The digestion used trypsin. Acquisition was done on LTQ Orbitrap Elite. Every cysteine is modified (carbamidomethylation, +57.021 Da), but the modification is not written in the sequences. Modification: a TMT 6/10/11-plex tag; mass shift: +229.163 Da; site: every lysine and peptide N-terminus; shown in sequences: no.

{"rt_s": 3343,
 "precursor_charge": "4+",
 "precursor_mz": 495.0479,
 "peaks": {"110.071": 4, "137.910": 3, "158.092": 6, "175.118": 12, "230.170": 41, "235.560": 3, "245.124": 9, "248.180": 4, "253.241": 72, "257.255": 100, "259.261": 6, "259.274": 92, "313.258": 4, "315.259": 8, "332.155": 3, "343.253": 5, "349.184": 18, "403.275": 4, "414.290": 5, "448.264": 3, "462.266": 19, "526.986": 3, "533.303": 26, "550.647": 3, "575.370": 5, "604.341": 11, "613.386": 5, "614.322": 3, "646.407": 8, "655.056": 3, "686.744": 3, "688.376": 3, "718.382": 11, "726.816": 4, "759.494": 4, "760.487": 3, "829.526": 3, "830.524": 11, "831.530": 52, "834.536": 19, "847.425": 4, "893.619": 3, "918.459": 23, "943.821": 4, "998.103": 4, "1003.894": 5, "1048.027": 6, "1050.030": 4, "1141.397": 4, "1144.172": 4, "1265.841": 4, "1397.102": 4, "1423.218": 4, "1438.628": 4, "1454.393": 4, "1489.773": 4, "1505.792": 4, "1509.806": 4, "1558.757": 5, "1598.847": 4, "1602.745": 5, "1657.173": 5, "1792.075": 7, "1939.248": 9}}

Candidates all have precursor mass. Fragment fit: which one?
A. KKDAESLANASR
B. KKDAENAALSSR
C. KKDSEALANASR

B. Matches among the b and y ions: 4 for A, 8 for B and 2 for C.

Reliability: confident, 99%
Marked peaks: [(175.118, "y1"), (349.184, "y3"), (462.266, "y4"), (533.303, "y5"), (604.341, "y6"), (718.382, "y7"), (847.425, "y8"), (918.459, "y9"), (158.092, "y1-NH3"), (245.124, "y2-NH3"), (332.155, "y3-NH3"), (230.170, "cleaved tag")]